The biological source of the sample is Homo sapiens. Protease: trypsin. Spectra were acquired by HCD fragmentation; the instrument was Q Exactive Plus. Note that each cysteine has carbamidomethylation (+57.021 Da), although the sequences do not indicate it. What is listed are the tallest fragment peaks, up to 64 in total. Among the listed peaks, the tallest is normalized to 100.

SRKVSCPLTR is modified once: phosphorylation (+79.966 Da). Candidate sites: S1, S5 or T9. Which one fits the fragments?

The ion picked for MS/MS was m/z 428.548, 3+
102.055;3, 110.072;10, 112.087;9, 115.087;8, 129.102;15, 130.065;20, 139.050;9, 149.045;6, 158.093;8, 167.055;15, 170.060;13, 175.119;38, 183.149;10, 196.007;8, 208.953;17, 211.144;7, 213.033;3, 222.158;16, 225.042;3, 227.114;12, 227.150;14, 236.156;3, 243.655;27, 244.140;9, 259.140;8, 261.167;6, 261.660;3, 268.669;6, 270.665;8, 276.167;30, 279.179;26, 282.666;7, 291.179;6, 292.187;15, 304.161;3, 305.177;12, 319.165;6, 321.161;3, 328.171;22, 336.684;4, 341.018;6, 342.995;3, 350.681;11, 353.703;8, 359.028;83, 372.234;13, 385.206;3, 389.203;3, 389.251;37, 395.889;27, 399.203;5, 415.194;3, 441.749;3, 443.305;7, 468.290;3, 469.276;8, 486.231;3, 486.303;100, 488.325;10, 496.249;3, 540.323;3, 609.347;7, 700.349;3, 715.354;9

The site is S5: SRKVS(ph)CPLTR. A fit to b4++ at 236.156, b2 at 244.140 and b3 at 372.234 is obtained with S5 and not with S1. y2 at 276.167, y3 at 389.251 and y4 at 486.303: consistent with S5, not with T9.

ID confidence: 99%
Fragment matches: 112.087 immonium R-NH3, 158.093 y1-NH3, 175.119 y1, 183.149 internal PL-CO, 211.144 internal PL, 227.114 b2-NH3, 227.150 b4-H2O++, 236.156 b4++, 243.655 y4++, 244.140 b2, 259.140 y2-NH3, 270.665 b5-H3PO4++, 276.167 y2, 350.681 b6-H3PO4++, 372.234 b3, 389.251 y3, 395.889 precursor-H3PO4+++, 468.290 y4-H2O, 469.276 y4-NH3, 486.303 y4, 540.323 b5-H3PO4, 700.349 b6-H3PO4, 715.354 y6-H3PO4